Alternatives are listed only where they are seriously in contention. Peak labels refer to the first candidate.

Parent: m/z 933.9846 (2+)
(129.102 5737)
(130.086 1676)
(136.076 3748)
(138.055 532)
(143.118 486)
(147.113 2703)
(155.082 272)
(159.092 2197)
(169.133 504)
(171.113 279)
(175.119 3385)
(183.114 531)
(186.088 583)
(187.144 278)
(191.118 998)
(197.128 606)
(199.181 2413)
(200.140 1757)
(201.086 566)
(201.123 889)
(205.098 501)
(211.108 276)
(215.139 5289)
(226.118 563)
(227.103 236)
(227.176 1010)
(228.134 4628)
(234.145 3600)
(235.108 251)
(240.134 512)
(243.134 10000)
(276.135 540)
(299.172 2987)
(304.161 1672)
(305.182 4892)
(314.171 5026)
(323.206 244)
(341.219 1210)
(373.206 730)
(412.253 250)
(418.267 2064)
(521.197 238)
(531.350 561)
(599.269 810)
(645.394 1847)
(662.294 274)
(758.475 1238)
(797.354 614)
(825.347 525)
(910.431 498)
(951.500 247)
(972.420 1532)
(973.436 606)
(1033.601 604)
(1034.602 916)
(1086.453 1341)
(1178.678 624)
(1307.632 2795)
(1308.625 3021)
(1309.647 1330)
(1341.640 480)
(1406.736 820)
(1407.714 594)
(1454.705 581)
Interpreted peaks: y1-H2O (129.102), y1-NH3 (130.086), y1 (147.113), int(LI-CO) (199.181), int(LN-CO) (200.140), int(EA) (201.086), int(FG) (205.098), a2 (215.139), int(LI) (227.176), int(LN) (228.134), y2 (234.145), b2 (243.134), int(FQ) (276.135), y3 (305.182), b3 (314.171), int(LNL) (341.219), int(NLIA) (412.253), y4 (418.267), y5 (531.350), y6 (645.394), y7 (758.475), y9 (1033.601), y13 (1406.736)
Proposed peptides:
1. IEAFGSNDFQLNLIASK | 99%
Elemental formula: C84H131N21O27 | Monoisotopic mass: 1865.9523 Da | Mass error: +1.2 ppm | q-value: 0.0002 | Order not shown by the fragments: I1-E2, G5-D8, F9-Q10

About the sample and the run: The analysed material came from Arabidopsis thaliana. Enzyme used for proteolysis: trypsin. Acquisition instrument: Q Exactive.